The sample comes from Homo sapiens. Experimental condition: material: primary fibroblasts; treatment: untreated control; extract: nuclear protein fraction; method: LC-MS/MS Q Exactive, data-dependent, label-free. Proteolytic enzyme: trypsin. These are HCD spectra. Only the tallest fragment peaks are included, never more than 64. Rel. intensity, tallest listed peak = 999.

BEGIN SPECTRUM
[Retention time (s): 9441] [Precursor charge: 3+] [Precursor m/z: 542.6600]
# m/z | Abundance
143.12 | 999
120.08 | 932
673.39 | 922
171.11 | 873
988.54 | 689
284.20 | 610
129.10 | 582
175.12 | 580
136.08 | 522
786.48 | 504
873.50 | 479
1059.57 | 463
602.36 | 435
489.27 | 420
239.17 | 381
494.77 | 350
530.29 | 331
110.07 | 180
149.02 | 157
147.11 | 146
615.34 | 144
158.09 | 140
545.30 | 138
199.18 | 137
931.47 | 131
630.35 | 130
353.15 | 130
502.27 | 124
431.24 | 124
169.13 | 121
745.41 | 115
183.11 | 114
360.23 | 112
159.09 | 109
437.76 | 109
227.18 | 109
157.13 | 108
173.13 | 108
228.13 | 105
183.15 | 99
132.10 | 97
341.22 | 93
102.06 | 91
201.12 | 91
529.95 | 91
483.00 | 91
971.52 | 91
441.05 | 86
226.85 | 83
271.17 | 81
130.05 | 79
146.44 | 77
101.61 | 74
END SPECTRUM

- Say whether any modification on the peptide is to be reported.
  Yes. Modification list: deamidation on N8.

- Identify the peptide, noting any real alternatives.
  LGLLGLAN(deam)SLAIEGRK - very strong, 99%

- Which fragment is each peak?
  143.12 [a2], 673.39 [y6], 171.11 [b2], 988.54 [y9], 284.20 [b3], 129.10 [y1-H2O], 786.48 [y7], 873.50 [y8], 1059.57 [y10], 602.36 [y5], 489.27 [y4], 494.77 [y9^2], 530.29 [y10^2], 147.11 [y1], 615.34 [y12^2], 199.18 [internal-LL-CO], 183.11 [internal-SL-H2O], 360.23 [y3], 227.18 [internal-LL], 173.13 [internal-SL-CO], 341.22 [internal-GLLG], 102.06 [E immonium], 201.12 [internal-SL], 971.52 [y9-NH3]